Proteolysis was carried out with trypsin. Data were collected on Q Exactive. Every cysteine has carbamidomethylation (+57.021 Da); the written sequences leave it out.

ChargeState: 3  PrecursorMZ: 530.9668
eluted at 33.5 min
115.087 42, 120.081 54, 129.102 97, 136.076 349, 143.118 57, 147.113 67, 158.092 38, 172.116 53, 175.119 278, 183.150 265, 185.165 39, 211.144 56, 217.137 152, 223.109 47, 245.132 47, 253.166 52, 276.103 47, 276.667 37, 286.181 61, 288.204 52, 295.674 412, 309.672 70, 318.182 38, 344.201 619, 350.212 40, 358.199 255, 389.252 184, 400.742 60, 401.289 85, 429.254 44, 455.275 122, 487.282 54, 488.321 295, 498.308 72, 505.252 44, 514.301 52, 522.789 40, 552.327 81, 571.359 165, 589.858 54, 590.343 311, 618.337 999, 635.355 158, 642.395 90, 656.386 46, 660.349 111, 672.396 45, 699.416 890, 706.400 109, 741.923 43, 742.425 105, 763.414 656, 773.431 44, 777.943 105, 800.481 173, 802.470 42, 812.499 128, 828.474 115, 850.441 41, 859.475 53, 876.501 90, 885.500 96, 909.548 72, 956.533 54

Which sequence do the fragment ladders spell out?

The precursor ion (m/z 530.9668, charge 3+) has a neutral mass of 1589.879 Da.

y-ion ladder, read starting at the C-terminus, from H2O plus a proton (19.018):
y1 175.119: +156.101 = R
y2 288.204: +113.085 = L/I
y3 389.252: +101.048 = T
y4 488.321: +99.069 = V
y5 635.355: +147.034 = M(+15.99)
y6 706.400: +71.045 = A
y7 763.414: +57.014 = G
y8 876.501: +113.087 = L/I
Subtract the last y ion from the whole peptide (MH+): 714.38 = a gap that this step does not resolve

b ions, from the N-terminus, starting at a proton (1.007):
b(n) 455.275: +454.268 = a gap that this step does not resolve
b(n) 618.337: +163.062 = Y
b(n) 828.474: +210.137 = a gap that may be L/I + P (this step gives no order)
b(n) 885.500: +57.026 = G
b(n) 956.533: +71.033 = A

Given the precursor mass, the b ion at 618.337 and the y ion at 876.501 break bonds that are 97.06 apart: P

The steps fix [454.268 Da]YPLGAM[+15.9949]VTLR, where a mass stands for residues that they leave open. Leu and Ile weigh the same, so both are written L.

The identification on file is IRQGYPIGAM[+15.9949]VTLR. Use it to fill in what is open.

454.268 = IRQG (calculated 454.265)
Whole peptide: calculated 1589.871 Da, measured 1589.879.

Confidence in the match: confident
Peak labels:
immonium Y	136.08
y1-NH3	158.09
y1	175.12
int(PI-CO)	183.15
int(PI)	211.14
b2-NH3	253.17
int(GAM[+15.9949])	276.10
y5-CH4SO++	286.18
y2	288.20
b5++	309.67
y5++	318.18
b6++	358.20
y3	389.25
b4	455.28
y9++	487.28
y4	488.32
int(RQGY)	505.25
y5-CH4SO	571.36
a5	590.34
b5	618.34
y5	635.36
y6-CH4SO	642.40
y7-CH4SO	699.42
y6	706.40
y7	763.41
a7	800.48
y8-CH4SO	812.50
b7	828.47
y8-NH3	859.48
y8	876.50
b8	885.50
y9-CH4SO	909.55
b9	956.53